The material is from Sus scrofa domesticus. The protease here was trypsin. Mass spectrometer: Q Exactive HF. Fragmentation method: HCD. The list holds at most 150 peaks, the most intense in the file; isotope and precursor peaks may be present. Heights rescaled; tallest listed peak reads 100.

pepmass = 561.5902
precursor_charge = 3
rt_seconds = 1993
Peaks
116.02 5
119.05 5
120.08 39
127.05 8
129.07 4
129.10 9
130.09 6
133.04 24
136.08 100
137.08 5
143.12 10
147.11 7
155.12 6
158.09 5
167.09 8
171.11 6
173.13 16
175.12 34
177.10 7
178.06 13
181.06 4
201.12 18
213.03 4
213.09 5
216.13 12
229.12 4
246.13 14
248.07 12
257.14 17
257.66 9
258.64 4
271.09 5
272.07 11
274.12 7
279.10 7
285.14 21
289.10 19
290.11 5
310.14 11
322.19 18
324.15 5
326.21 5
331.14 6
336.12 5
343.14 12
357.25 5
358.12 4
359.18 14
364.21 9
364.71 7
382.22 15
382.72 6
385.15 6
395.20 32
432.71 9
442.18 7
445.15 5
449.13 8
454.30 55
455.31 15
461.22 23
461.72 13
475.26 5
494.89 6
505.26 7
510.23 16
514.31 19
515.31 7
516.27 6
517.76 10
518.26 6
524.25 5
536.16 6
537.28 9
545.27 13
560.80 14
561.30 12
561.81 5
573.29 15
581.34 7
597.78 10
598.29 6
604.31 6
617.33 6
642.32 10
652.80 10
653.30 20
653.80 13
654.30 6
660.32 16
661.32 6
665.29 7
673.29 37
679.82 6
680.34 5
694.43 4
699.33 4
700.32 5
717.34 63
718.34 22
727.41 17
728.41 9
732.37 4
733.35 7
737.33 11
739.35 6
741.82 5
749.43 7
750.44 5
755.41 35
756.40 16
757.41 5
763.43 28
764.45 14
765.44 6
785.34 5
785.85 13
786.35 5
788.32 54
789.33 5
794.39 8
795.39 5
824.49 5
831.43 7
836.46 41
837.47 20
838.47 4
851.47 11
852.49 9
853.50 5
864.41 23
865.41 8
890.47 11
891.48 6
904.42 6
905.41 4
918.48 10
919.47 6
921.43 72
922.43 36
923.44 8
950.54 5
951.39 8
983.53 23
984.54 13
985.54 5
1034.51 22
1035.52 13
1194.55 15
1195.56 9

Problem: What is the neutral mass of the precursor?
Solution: M = (m/z − 1.00728) × 3 = 1681.749 Da.

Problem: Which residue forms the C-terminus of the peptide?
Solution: R, that is, arginine.

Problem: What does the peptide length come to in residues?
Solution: Number of residues: 14.

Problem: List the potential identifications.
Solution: LSC[Carbamidomethyl]QC[Carbamidomethyl]LGFGSGH[Carbamidomethyl]FR, 0.90

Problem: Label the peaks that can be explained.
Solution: F immonium at 120.08 | C(cam) immonium at 133.04 | y1-NH3 at 158.09 | a2 at 173.13 | y1 at 175.12 | b2 at 201.12 | y3++ at 258.64 | y2 at 322.19 | int C[Carbamidomethyl]LG at 331.14 | b3-H2O at 343.14 | y6++ at 359.18 | y7++ at 432.71 | int C[Carbamidomethyl]QC[Carbamidomethyl] at 449.13 | y8++ at 461.22 | y8++ M+1 at 461.72 | y12+++ at 494.89 | y3 at 516.27 | y9++ at 517.76 | y9++ M+1 at 518.26 | int SC[Carbamidomethyl]QC[Carbamidomethyl] at 536.16 | y4 at 573.29 | y10++ at 597.78 | y10++ M+1 at 598.29 | y5-H2O at 642.32 | y11-H2O++ at 652.80 | y11-NH3++ at 653.30 | y11-NH3++ M+1 at 653.80 | y11-NH3++ M+2 at 654.30 | y5 at 660.32 | y5 M+1 at 661.32 | y6-H2O at 699.33 | y6-NH3 at 700.32 | y6 at 717.34 | y6 M+1 at 718.34 | y12++ at 741.82 | y13++ at 785.34 | y7 at 864.41 | y7 M+1 at 865.41 | y8 at 921.43 | y8 M+1 at 922.43 | y8 M+2 at 923.44 | y9 at 1034.51 | y9 M+1 at 1035.52 | y10 at 1194.55 | y10 M+1 at 1195.56